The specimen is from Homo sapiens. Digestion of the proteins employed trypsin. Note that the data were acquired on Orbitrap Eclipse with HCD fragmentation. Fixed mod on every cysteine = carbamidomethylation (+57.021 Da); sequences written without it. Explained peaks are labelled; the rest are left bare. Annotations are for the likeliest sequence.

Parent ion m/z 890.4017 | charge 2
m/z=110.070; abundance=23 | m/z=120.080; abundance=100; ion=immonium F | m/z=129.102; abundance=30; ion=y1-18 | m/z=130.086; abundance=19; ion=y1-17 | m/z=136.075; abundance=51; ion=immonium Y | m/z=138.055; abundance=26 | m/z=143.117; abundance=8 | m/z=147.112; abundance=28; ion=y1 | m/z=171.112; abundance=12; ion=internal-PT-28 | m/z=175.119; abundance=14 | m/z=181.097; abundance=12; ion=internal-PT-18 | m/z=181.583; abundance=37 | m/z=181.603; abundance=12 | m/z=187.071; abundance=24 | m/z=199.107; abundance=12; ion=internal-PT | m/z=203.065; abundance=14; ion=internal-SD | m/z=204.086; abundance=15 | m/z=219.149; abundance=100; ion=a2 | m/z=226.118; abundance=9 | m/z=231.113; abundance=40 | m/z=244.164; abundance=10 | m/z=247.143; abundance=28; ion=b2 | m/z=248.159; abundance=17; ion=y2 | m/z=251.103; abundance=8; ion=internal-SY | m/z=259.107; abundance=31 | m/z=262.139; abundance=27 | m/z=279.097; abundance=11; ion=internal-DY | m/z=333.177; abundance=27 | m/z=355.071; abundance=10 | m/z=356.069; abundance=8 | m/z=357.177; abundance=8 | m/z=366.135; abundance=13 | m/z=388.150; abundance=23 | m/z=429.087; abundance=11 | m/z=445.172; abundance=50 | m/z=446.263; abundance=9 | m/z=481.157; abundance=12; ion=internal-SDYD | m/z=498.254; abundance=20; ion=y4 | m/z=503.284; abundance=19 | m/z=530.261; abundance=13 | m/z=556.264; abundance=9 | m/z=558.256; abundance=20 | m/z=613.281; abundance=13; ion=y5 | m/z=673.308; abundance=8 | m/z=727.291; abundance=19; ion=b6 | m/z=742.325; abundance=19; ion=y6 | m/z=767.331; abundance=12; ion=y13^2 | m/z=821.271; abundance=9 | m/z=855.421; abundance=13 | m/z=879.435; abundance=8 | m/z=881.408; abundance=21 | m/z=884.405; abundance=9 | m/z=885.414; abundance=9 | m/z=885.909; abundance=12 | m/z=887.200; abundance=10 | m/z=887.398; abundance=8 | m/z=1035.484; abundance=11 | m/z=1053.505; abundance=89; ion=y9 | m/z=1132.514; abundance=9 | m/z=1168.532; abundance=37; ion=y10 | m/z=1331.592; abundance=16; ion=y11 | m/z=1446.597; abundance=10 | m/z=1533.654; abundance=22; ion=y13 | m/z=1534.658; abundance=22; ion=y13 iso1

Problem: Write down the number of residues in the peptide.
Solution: The peptide has 15 residues.

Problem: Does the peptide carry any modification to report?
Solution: None.

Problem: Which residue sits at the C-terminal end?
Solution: Lysine (K)

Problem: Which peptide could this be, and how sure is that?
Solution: FVSDYDPTIEDSYTK
Confidence: 0.99
Alternatives: none

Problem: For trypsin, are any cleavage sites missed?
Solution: No site was missed.

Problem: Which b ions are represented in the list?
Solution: b2 and b6.

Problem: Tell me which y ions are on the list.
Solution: y1, y2, y4, y5, y6, y9, y10, y11 and y13.